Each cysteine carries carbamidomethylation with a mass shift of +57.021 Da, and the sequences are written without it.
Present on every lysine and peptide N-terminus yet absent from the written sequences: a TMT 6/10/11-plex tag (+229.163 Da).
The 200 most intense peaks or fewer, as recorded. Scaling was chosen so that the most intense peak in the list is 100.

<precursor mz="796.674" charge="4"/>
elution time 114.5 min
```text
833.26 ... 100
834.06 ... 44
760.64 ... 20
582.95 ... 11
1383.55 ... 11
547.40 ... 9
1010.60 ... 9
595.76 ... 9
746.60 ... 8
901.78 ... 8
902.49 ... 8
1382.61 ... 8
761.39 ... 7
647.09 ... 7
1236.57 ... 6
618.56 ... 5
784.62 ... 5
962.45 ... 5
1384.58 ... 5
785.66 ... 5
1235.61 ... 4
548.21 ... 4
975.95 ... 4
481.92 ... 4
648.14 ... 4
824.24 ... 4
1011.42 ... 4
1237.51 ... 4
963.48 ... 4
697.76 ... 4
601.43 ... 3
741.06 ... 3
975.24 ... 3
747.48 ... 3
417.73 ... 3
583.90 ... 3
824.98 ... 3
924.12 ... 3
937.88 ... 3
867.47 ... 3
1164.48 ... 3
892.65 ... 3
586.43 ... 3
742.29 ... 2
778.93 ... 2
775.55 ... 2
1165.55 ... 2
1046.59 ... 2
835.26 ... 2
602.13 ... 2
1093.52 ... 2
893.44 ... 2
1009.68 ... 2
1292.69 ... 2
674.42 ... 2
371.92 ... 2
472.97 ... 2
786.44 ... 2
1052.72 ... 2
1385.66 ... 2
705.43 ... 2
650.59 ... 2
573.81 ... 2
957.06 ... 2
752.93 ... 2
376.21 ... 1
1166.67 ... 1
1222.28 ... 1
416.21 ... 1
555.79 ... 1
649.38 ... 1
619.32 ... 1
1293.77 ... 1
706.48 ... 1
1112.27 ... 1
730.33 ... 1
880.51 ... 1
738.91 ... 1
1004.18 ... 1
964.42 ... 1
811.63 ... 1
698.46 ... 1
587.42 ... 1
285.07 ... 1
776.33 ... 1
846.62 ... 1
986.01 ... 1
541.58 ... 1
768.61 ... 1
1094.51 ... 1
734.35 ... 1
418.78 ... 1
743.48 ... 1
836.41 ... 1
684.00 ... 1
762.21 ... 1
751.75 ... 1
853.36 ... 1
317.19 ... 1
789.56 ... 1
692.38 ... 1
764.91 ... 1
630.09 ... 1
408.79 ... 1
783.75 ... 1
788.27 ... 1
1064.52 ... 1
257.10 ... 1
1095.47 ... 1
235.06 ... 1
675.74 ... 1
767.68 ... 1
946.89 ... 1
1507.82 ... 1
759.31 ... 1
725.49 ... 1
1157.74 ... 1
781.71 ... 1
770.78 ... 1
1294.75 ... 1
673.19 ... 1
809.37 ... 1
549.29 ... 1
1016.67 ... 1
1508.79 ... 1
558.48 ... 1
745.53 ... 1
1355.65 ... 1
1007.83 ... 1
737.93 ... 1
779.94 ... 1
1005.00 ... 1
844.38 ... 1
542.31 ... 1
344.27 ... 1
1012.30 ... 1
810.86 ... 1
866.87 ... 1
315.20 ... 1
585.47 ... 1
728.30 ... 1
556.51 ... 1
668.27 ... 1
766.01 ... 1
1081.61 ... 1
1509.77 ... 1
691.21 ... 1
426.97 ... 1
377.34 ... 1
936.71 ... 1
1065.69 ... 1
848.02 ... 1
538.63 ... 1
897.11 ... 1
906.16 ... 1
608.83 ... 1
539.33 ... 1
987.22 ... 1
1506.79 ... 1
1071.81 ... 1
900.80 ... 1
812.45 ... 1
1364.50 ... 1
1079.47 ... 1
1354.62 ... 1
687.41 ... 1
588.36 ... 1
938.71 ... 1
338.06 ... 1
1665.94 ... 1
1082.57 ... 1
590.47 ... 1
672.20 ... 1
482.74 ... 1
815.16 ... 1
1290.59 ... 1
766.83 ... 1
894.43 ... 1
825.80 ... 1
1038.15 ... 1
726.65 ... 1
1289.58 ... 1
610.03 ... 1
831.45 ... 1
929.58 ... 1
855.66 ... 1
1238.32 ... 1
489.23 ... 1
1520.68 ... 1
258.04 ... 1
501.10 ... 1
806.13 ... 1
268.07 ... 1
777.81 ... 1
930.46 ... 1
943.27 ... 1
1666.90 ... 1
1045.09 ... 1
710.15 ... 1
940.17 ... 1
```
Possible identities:
* SVMTGEQMAAFHPSSTPNPLERPIK - 0.99
Mods: only the fixed ones
Molecular formula: C134[13C]8H229N35[15N]2O41S2
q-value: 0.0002
Source protein: Rho GTPase-activating protein 25 (ARHGAP25, P42331)
Residues: 25-49
Taxon: Homo sapiens
What each peak is: 547.40 = b3 or b8++, 582.95 = b9++, 586.43 = y3, 587.42 = y3 isotope, 595.76 = y14-NH3+++ or y14-H2O+++, 601.43 = y14+++, 647.09 = y9++, 741.06 = y11++, 760.64 = b12++, 775.55 = y12-H2O++, 784.62 = y12++, 833.26 = y13++, 892.65 = y14-H2O++, 901.78 = y14++, 962.45 = b7, 963.48 = b7 isotope, 975.24 = y15++, 1010.60 = y16++, 1164.48 = b9, 1165.55 = b9 isotope, 1235.61 = b10, 1382.61 = b11

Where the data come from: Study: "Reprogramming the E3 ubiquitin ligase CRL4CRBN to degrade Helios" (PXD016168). organism=Homo sapiens. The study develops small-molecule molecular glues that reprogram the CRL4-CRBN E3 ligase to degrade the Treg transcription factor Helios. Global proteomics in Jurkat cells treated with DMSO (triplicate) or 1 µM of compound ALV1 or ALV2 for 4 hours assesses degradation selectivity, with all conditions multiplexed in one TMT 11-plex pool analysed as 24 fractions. Sample conditions: run type: fraction series; strain: Jurkat; material: cells; health: T-cell acute lymphoblastic leukemia cell line; time: 4 hours; tmt channels: vehicle (DMSO) x3, ALV1 1 µM, ALV2 1 µM; fraction: 4. enzyme=trypsin. For these measurements the instrument was Orbitrap Fusion Lumos and fragmentation was done by CID. Fragments were measured at unit resolution, so match them within 0.5 m/z.